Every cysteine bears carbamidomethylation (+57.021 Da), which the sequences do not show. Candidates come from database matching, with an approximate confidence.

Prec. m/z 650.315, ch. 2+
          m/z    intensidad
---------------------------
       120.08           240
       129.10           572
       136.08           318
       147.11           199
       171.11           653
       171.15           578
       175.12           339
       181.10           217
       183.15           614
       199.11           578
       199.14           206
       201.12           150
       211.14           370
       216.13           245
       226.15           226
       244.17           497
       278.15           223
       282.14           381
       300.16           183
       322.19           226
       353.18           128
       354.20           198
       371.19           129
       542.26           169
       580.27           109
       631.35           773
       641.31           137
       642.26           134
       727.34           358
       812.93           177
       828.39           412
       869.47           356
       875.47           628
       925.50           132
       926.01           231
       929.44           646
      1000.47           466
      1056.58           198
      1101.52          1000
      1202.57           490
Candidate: PTTATTFEEFR
Certainty: 99%
Next best: none
Modified residues: none
Molecular formula: C58H86N14O20
Monoisotopic mass: 1298.6143 Da
Order taken from the database: none
Peak annotations: [(120.08, "imm(F)"), (171.11, "a2"), (175.12, "y1"), (181.10, "b2-18"), (199.11, "b2"), (282.14, "b3-18"), (300.16, "b3"), (322.19, "y2"), (353.18, "b4-18"), (371.19, "b4"), (542.26, "y9-18(2+)"), (580.27, "y4"), (641.31, "precursor-18(2+)"), (727.34, "y5"), (828.39, "y6"), (929.44, "y7"), (1000.47, "y8"), (1101.52, "y9"), (1202.57, "y10")]

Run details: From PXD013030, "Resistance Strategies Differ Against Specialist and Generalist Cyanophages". Experimental condition: organism: Synechococcus; treatment: uninfected. The peptides come from proteins digested with trypsin. The fragmentation method was HCD, and the measurements were made on Q Exactive.